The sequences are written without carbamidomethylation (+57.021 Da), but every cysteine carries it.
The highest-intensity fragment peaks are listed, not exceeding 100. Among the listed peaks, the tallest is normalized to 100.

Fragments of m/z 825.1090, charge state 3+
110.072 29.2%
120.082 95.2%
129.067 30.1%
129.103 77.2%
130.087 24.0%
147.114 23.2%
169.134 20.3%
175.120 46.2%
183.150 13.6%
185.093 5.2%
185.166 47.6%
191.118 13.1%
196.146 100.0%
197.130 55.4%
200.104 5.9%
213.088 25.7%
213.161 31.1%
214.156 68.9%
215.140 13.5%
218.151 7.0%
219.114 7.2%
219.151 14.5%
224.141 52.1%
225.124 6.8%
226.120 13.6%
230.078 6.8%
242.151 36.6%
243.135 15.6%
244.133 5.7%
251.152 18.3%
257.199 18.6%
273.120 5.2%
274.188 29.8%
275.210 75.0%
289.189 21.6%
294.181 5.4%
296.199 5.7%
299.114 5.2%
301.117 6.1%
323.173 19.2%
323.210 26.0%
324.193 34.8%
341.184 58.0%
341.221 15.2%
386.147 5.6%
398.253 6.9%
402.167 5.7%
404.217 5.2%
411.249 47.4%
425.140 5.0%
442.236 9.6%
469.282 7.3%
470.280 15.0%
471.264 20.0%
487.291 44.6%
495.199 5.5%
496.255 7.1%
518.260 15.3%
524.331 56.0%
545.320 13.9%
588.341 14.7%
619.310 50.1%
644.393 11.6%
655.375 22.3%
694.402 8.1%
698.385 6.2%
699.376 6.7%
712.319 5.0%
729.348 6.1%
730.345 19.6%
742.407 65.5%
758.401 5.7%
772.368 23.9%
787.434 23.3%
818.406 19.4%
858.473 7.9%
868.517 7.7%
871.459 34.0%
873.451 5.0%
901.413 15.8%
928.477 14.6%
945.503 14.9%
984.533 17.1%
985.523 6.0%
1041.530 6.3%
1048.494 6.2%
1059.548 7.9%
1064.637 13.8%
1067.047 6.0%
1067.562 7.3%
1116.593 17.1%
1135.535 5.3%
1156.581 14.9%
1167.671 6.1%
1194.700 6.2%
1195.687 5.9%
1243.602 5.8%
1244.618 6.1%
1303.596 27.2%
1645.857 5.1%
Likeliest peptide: QIVFLQRPVM[+15.9949]WNSAAQTPDKK - very strong, 99%
Calculated monoisotopic mass: 2472.2947 Da
Error: +4.2 ppm
Intensity explained: 42%
Cleavages seen: 10 of 20
Organism: Homo sapiens
Observed mass: 2472.305 Da
Residues whose order the peaks leave open: Q1-I2, F4-W11, A15-Q16, P18-D19
Peak labels:
147.11	y1
275.21	y2
487.29	y4
588.34	y5
787.43	y7
858.47	y8
945.50	y9
1059.55	y10
1067.05	y18²⁺
1116.59	y19²⁺
242.15	b2
341.22	b3
129.10	y1-H2O
130.09	y1-NH3
257.20	y2-H2O
469.28	y4-H2O
698.39	y6-H2O
699.38	y6-NH3
928.48	y9-NH3
1041.53	y10-H2O
224.14	b2-H2O
225.12	b2-NH3
323.21	b3-H2O
324.19	b3-NH3
470.28	b4-H2O
471.26	b4-NH3
868.52	b7-NH3
1064.64	b9-NH3
214.16	a2
273.12	internal NSA
341.18	internal PDK
398.25	internal LQR
545.32	internal FLQR
120.08	F immonium

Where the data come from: Material from Homo sapiens was analysed. Digest: trypsin. Dissociation method: HCD.